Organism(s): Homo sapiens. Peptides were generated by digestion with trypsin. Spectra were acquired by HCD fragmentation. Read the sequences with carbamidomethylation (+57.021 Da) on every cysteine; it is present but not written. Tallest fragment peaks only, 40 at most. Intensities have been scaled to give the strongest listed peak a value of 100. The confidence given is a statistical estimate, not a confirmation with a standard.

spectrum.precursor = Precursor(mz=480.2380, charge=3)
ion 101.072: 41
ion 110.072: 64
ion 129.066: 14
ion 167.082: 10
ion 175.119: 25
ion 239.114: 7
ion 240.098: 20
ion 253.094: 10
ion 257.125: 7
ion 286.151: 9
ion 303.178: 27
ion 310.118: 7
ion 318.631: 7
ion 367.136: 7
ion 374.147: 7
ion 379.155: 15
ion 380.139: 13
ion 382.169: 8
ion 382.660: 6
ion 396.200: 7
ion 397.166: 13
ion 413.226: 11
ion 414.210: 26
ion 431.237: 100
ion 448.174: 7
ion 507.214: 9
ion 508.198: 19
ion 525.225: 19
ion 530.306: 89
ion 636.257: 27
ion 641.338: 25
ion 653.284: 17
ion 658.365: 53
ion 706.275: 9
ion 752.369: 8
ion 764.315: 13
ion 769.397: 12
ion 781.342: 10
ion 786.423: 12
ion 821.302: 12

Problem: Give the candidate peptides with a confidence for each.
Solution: QMHQQQQVQQR
Match probability: 99%

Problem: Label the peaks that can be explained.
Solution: {"431.237": "y3", "530.306": "y4", "110.072": "Imm-H", "658.365": "y5", "101.072": "a1", "303.178": "y2", "636.257": "b5-NH3", "414.210": "y3-NH3", "641.338": "y5-NH3", "175.119": "y1", "525.225": "b4", "508.198": "b4-NH3", "653.284": "b5", "379.155": "b3-H2O", "380.139": "b3-NH3", "397.166": "b3", "764.315": "b6-NH3", "786.423": "y6", "769.397": "y6-NH3", "413.226": "y3-H2O", "781.342": "b6", "286.151": "y2-NH3", "507.214": "b4-H2O", "382.169": "b6-H2O^2", "318.631": "b5-NH3^2", "257.125": "internal-QQ", "382.660": "b6-NH3^2"}

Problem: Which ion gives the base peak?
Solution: Ion y3 is the peak at m/z 431.237: the last 3 residues (QQR), charge 1+.

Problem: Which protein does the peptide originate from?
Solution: Nuclear receptor coactivator 2 (NCOA2, Q15596), residues 1251 to 1261.